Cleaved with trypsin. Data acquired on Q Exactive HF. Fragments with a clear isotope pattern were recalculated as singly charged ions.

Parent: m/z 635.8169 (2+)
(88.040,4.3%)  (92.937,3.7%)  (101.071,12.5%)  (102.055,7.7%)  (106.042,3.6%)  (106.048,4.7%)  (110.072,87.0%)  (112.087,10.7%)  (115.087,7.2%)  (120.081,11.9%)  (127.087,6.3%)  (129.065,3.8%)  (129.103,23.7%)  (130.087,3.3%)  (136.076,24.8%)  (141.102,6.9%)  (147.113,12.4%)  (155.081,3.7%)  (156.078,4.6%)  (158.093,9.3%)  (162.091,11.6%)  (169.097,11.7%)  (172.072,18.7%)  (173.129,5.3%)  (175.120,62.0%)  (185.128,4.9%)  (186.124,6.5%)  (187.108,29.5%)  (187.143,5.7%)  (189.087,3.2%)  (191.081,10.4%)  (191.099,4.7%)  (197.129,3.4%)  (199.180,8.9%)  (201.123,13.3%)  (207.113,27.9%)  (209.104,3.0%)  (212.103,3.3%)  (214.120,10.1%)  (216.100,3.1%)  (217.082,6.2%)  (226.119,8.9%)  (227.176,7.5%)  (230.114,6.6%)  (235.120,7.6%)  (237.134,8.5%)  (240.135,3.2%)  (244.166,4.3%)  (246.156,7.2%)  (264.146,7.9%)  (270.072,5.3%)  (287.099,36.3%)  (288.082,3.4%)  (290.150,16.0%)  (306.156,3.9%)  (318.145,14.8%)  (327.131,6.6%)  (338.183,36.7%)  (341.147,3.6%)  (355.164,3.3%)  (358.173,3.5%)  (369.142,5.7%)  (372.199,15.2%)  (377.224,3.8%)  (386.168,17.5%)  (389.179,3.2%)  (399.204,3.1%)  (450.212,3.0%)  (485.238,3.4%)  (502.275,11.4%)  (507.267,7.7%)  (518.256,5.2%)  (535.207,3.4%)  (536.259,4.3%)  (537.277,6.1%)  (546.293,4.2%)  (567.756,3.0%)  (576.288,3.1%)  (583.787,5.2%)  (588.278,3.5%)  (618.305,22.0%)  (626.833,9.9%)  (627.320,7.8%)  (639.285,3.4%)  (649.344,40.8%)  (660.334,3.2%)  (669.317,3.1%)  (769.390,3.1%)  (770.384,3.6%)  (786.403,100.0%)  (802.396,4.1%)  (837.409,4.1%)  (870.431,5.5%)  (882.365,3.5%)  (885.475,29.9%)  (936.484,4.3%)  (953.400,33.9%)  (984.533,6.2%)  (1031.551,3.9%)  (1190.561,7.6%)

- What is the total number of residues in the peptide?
  Residue count: 11.

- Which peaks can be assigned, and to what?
  786.403 y6, 110.072 imm H, 175.120 y1, 649.344 y5, 287.099 b3, 885.475 y7, 172.072 b2, 386.168 b4, 120.081 imm F, 502.275 y4, 112.087 imm R-NH3, 214.120 internal NV, 158.093 y1-NH3, 237.134 internal VH, 186.124 internal NV-CO, 984.533 y8, 369.142 b4-NH3, 270.072 b3-NH3, 88.040 imm D, 358.173 a4, 485.238 b5

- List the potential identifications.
  NGDVVHFNVNR, probability 99%

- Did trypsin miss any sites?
  No site was missed.

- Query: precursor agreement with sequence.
  A theoretical m/z of 635.8180 puts the error at -1.7 ppm.

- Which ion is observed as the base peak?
  Ion y6 is the peak at m/z 786.403: the last 6 residues (HFNVNR), charge 1+.